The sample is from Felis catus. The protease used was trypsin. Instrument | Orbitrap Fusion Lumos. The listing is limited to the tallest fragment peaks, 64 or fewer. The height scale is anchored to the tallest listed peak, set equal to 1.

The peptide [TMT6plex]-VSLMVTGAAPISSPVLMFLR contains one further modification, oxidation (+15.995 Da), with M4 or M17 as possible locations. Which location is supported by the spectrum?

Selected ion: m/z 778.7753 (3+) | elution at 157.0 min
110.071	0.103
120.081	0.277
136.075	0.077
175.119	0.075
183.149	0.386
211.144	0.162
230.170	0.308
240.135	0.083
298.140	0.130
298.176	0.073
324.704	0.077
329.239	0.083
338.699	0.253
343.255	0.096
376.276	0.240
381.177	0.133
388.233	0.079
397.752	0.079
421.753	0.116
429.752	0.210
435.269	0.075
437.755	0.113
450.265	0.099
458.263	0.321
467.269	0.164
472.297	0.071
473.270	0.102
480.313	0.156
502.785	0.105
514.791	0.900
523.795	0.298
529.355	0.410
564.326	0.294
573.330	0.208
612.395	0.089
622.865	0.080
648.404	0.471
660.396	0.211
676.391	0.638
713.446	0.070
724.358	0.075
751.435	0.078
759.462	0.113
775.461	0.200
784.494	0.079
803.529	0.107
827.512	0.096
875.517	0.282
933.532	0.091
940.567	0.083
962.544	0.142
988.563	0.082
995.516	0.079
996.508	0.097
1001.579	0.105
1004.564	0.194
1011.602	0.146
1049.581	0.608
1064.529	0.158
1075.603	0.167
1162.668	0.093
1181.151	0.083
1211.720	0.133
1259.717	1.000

[TMT6plex]-VSLM[Oxidation]VTGAAPISSPVLMFLR, modified at M4. Supporting ion data: b4 at 676.391, y9 at 1049.581 and y11 at 1259.717. Fit: M4, not M17.

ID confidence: 99%
Identified fragments:
- y1, 175.119
- y3, 435.269
- y7, 875.517
- y8, 962.544
- y9, 1049.581
- y10, 1162.668
- y11, 1259.717
- b1, 329.239
- b3, 529.355
- b4, 676.391
- b5, 775.461
- b7, 933.532
- b8, 1004.564
- b9, 1075.603
- y7-NH3++, 429.752
- y8-NH3++, 473.270
- b4-CH4SO, 612.395
- b8-CH4SO, 940.567
- b9-CH4SO, 1011.602
- int. AAP, 240.135
- int. PIS, 298.176
- imm F, 120.081
- intact tag, 230.170